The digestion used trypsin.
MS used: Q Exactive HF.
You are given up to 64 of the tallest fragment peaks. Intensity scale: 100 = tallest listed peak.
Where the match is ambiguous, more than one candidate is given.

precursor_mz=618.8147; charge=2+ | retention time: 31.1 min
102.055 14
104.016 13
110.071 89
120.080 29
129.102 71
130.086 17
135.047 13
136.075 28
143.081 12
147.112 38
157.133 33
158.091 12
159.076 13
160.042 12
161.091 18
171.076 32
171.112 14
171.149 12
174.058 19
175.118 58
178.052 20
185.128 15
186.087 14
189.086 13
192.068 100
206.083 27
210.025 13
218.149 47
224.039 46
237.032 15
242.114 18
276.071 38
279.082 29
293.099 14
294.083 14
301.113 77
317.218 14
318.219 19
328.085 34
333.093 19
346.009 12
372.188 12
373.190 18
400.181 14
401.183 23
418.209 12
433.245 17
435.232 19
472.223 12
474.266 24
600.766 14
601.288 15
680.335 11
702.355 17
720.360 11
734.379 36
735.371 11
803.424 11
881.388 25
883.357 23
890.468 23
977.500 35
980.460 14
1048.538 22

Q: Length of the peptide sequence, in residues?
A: Its length is 12 residues.

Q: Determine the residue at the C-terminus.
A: The residue is arginine (R).

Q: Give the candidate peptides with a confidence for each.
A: TSASGVDALPYR, 99%

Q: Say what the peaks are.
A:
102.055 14 ?
104.016 13 ?
110.071 89 ?
120.080 29 ?
129.102 71 ?
130.086 17 ?
135.047 13 ?
136.075 28 imm(Y)
143.081 12 ?
147.112 38 ?
157.133 33 ?
158.091 12 y(1)-NH3
159.076 13 ?
160.042 12 ?
161.091 18 a(2)
171.076 32 b(2)-H2O
171.112 14 ?
171.149 12 ?
174.058 19 ?
175.118 58 y(1)
178.052 20 ?
185.128 15 ?
186.087 14 ?
189.086 13 b(2)
192.068 100 ?
206.083 27 ?
210.025 13 ?
218.149 47 ?
224.039 46 ?
237.032 15 ?
242.114 18 b(3)-H2O
276.071 38 ?
279.082 29 ?
293.099 14 ?
294.083 14 ?
301.113 77 ?
317.218 14 ?
318.219 19 ?
328.085 34 ?
333.093 19 ?
346.009 12 ?
372.188 12 ?
373.190 18 ?
400.181 14 ?
401.183 23 ?
418.209 12 y(3)-NH3
433.245 17 ?
435.232 19 y(3)
472.223 12 ?
474.266 24 ?
600.766 14 ?
601.288 15 ?
680.335 11 ?
702.355 17 ?
720.360 11 ?
734.379 36 y(6)
735.371 11 ?
803.424 11 ?
881.388 25 ?
883.357 23 ?
890.468 23 y(8)
977.500 35 y(9)
980.460 14 ?
1048.538 22 y(10)

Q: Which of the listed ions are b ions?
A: b2.

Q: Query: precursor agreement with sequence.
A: By calculation the m/z is 618.8146, which means an error of +0.2 ppm.